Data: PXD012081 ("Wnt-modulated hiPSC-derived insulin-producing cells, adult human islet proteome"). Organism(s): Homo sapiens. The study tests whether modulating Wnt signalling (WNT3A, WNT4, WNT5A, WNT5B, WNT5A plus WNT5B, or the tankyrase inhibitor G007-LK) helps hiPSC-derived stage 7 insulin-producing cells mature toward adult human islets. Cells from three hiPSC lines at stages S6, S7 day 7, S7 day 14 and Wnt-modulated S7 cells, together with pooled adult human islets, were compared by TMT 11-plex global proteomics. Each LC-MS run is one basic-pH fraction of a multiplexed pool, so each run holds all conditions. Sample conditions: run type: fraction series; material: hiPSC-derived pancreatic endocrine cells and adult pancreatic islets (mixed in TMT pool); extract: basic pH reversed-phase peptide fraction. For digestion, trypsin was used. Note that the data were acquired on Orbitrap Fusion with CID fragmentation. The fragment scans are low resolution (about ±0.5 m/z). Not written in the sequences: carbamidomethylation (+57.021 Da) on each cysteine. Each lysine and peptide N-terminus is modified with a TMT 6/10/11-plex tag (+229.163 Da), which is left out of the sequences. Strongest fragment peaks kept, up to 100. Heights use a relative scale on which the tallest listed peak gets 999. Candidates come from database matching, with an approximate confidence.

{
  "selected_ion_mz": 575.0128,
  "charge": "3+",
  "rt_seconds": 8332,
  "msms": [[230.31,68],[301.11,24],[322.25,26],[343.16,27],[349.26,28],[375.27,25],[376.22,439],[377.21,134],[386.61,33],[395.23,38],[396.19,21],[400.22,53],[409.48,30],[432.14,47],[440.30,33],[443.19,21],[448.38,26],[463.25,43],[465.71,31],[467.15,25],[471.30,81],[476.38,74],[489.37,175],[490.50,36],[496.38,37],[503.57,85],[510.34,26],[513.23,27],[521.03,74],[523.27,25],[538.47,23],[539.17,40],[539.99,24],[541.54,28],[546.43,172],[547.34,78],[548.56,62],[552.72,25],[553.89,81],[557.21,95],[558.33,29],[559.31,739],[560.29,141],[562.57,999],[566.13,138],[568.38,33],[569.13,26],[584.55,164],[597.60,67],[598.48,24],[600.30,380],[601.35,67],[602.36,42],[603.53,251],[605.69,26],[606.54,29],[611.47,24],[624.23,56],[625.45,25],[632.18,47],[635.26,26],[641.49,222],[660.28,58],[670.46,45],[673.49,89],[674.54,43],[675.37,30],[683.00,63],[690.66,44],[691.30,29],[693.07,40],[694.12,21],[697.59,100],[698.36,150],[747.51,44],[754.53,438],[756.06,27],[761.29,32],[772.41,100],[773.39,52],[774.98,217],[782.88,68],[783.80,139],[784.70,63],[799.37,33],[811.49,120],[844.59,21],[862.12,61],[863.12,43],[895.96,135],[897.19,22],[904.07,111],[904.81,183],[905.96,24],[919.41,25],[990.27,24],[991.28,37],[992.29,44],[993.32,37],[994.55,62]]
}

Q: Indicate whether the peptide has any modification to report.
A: Modifications to report: none.

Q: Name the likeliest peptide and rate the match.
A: LGAEPFPLRLPQR
Confidence: 99%

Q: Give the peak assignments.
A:
513.23 → y4
562.57 → y9^2
600.30 → b4
697.59 → b5 +P
844.59 → b6 +F
774.98 → b12^2
471.30 → b3 or b7^2
601.35 → b4 isotope

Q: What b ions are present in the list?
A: b4, b5, b6 and b12.

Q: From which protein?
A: TRPM8 channel-associated factor 1 (TCAF1, Q9Y4C2), residues 701 to 713.

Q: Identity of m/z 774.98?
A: What appears at m/z 774.98 is b12^2, namely the first 12 residues (LGAEPFPLRLPQ), charge 2+.